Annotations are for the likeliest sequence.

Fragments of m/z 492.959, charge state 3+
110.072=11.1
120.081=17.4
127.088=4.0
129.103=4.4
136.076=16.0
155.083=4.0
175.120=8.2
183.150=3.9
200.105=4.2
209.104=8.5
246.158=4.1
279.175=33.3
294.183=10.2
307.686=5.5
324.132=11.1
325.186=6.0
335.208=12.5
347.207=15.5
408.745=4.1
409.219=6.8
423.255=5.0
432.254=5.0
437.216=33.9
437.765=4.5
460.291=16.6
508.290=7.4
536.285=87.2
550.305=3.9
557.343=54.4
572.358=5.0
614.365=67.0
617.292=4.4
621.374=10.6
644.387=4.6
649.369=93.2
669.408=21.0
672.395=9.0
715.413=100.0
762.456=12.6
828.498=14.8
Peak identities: y1+ = 175.120, y2+ = 246.158, y3+ = 347.207, y4+ = 460.291, y5+ = 557.343, y5++ = 279.175, y6+ = 614.365, y6++ = 307.686, y7+ = 715.413, y8+ = 828.498, b2+ = 209.104, b3+ = 324.132, b4+ = 437.216, b5+ = 536.285, b6+ = 649.369, b6++ = 325.186, b7+ = 762.456, b8++ = 432.254, a4+ = 409.219, a5+ = 508.290, a6+ = 621.374, internal GP-CO = 127.088, internal GP = 155.083, H immonium = 110.072
Peptide call: HADIVLITGPLTAR
ID confidence: 0.99
Formula: C66H113N19O19
Calculated mass: 1475.8460 Da
Intensity explained: 83%
Cleavages seen: 12 of 13
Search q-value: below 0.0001
Protein match: Hydrogenase, CooL subunit, putative (DVU_2288, Q729R1)
Location: 53-66
Protein's organism: Nitratidesulfovibrio vulgaris
Order not shown by the fragments: H1-A2

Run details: Organisms in this study: Nitratidesulfovibrio vulgaris str. Hildenborough and Methanococcus maripaludis S2. Experimental condition: material: whole cells; medium: CCMA medium, anaerobic, 37 °C; time: stationary phase. Digestion of the proteins employed trypsin. Which instrument and fragmentation? Orbitrap Exploris 480 and HCD.